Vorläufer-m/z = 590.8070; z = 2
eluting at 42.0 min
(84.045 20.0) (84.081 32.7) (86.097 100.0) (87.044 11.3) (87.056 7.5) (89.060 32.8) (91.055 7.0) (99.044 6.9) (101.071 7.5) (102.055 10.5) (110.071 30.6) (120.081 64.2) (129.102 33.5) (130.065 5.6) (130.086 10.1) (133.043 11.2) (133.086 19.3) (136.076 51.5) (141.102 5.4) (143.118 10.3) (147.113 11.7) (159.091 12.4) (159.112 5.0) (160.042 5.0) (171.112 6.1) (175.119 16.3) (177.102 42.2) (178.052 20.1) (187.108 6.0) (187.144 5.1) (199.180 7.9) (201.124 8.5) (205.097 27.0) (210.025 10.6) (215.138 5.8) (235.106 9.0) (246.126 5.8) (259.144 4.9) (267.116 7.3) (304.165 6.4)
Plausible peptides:
1. GFVADVC[Carbamidomethyl]ATLK (0.90)
PTMs: carbamidomethylation on C7 | Molecular formula: C52H85N13O16S | Error: +3.1 ppm | Share of listed intensity explained: 48% | Measured neutral mass: 1179.599 Da | Order taken from the database: G1-F2, A4-L10
Assignments:
y1	147.11
b2	205.10
b3	304.17
y1-H2O	129.10
y1-NH3	130.09
a2	177.10
imm. K-NH3	84.08
imm. L/I	86.10
imm. F	120.08
imm. C(cam)	133.04

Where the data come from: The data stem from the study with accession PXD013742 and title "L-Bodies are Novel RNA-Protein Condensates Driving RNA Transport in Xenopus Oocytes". The material is from Xenopus laevis. Experimental condition: material: oocyte lysate, cross-linked, size-exclusion void-volume fractions; time: stage II oocyte. Peptides were produced with trypsin as the protease. These spectra were measured on Q Exactive.